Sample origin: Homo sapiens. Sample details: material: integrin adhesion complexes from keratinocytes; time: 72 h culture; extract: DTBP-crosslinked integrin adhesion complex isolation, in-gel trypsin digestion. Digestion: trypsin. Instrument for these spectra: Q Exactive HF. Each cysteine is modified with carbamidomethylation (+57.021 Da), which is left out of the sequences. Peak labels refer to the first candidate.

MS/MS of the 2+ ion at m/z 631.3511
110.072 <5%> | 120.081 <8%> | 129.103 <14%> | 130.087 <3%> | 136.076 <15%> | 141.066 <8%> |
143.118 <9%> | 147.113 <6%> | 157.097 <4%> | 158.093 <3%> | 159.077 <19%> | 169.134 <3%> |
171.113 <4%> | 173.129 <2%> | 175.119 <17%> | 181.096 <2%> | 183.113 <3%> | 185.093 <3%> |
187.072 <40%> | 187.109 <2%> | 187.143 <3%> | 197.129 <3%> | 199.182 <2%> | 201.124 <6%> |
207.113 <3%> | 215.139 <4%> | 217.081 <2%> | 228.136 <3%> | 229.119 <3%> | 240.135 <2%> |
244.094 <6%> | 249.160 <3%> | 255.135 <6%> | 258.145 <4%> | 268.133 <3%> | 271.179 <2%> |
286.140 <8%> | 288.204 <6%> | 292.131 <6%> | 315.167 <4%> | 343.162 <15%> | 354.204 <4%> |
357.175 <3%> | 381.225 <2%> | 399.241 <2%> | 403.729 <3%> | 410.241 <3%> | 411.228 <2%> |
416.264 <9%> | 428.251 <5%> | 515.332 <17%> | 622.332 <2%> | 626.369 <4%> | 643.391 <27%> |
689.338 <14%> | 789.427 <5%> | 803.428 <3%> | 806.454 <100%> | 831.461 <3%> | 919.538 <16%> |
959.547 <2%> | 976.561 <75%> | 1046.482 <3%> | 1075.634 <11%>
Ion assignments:
ion	m/z
y1 +R	175.119
y2 +L	288.204
y3 +Q	416.264
y4 +V	515.332
y5 +Q	643.391
y6 +Y	806.454
y6²⁺	403.729
y7 +I	919.538
y8 +G	976.561
y9 +V	1075.634
b2 +GE	187.072
b3 +V	286.140
b4 +G	343.162
y1-NH3	158.093
y2-NH3	271.179
y3-NH3	399.241
y5-NH3	626.369
y6-NH3	789.427
b3-H2O	268.133
a2	159.077
a3	258.145
a4	315.167
internal VG-CO	129.103
internal GI-CO	143.118
internal VG	157.097
internal GI	171.113
internal EV-CO	201.124
internal QV	228.136
internal EV	229.119
internal YQ	292.131
imm Y	136.076
Proposed peptides:
- GEVGIYQVQLR (99%)
Elemental formula: C56H92N16O17; Calculated mass: 1260.6826 Da; Matched intensity: 78%; Bond coverage: 9 of 10; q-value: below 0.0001; Protein match: Integrin beta-4 (ITGB4, P16144); Location: 403-413; Observed mass: 1260.688 Da